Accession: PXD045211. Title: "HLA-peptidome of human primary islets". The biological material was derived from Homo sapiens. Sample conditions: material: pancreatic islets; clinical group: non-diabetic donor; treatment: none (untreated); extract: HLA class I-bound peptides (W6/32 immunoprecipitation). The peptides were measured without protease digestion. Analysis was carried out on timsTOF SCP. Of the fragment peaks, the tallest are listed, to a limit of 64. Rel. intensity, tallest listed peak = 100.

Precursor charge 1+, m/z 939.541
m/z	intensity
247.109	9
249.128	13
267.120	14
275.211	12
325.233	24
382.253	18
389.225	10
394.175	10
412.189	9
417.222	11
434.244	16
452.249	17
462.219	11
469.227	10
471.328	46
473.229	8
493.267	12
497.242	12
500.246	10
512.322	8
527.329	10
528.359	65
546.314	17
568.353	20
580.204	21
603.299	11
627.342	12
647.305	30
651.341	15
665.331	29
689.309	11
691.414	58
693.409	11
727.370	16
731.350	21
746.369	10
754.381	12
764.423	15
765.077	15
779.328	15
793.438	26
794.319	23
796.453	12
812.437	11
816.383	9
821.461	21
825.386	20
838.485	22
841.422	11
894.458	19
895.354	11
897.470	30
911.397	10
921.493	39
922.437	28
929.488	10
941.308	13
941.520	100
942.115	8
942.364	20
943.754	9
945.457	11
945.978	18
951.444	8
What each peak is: y2 275.211 | y4 471.328 | y5 528.359 | y6 691.414 | y7 838.485 | b2 249.128 | b3 412.189 | b4 469.227 | b6 665.331 | b7 793.438 | y7-NH3 821.461 | b6-H2O 647.305 | precursor-H2O 921.493 | internal-GPVK 382.253 | internal-YGPV 417.222
Proposed peptide: TFYGPVKK 99%
Mods: none
Chemical formula: C46H70N10O11
Monoisotopic mass: 938.5226 Da
Explained intensity: 35%
Observed mass: 938.534 Da
Order not shown by the fragments: P5-V6